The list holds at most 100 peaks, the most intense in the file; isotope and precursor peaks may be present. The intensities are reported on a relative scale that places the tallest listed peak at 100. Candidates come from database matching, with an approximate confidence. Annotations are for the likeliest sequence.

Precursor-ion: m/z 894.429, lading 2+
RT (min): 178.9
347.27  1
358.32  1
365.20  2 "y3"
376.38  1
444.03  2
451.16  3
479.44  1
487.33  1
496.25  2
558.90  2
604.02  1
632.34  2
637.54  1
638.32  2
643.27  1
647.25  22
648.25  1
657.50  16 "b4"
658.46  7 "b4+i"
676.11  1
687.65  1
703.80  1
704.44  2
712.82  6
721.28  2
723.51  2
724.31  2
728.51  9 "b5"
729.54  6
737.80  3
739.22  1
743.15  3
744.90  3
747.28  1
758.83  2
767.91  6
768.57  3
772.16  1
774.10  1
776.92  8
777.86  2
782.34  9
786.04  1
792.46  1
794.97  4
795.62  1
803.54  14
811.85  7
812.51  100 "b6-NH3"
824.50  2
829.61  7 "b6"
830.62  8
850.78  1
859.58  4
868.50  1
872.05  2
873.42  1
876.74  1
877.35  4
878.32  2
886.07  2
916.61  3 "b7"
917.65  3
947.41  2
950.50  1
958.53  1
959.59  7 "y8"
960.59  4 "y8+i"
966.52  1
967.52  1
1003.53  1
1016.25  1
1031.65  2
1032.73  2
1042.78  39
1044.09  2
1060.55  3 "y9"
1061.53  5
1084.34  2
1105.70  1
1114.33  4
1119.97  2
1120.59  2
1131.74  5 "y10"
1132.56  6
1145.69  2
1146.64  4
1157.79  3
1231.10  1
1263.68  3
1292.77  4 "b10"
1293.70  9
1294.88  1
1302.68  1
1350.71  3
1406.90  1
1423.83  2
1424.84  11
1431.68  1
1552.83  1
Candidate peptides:
1. [+229.1629]-QEGIATSDNFMQAF	0.99
Elemental formula: C75[13C]4H119N18[15N]O26S
Calculated monoisotopic mass: 1786.8399 Da
Share of listed intensity explained: 37%
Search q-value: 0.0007
Source protein: Eukaryotic translation initiation factor 4 gamma 2 (EIF4G2, P78344)
Residues: 609-622
Taxon: Homo sapiens
Specificity: one end was not made by the enzyme
Stretches of unproven order: Q1-I4, D8-F10, Q12-F14

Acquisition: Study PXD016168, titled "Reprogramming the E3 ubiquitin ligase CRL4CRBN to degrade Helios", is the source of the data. The sample under study is from Homo sapiens. Recorded for this sample: run type: fraction series; strain: Jurkat; material: cells; health: T-cell acute lymphoblastic leukemia cell line; time: 4 hours; tmt channels: vehicle (DMSO) x3, ALV1 1 µM, ALV2 1 µM; fraction: 17. Digestion was done with trypsin. Note that the data were acquired on Orbitrap Fusion Lumos with CID fragmentation. Expect fragment mass errors of up to 0.5 m/z.